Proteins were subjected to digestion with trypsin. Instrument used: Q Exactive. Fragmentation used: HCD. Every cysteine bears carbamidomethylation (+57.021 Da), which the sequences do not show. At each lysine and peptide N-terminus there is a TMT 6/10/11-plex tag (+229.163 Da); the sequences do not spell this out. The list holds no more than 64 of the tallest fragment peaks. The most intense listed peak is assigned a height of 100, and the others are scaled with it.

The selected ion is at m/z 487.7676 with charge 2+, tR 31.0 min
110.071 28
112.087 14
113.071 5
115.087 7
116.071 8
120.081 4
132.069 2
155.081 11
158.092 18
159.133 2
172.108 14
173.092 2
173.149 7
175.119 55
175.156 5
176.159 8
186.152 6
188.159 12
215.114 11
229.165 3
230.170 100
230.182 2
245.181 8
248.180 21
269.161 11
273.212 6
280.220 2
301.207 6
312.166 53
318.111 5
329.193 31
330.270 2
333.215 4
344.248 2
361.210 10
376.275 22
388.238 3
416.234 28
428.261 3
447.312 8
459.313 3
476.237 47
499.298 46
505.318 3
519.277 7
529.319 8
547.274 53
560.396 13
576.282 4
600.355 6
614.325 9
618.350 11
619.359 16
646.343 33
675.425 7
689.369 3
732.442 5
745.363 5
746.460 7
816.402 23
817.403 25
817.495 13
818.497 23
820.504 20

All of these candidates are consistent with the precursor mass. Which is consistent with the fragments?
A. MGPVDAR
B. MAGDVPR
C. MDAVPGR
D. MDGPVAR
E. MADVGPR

Option C.

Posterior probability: 95%
Assignments: imm(R-NH3) = 112.087 | internal PG = 155.081 | y1-NH3 = 158.092 | y1 = 175.119 | y2-NH3 = 215.114 | intact tag = 230.170 | y3-NH3 = 312.166 | y3 = 329.193 | a1 = 333.215 | b1 = 361.210 | y4 = 428.261 | b2 = 476.237 | y5 = 499.298 | a3 = 519.277 | b3 = 547.274 | y6 = 614.325 | a4 = 618.350 | b4 = 646.343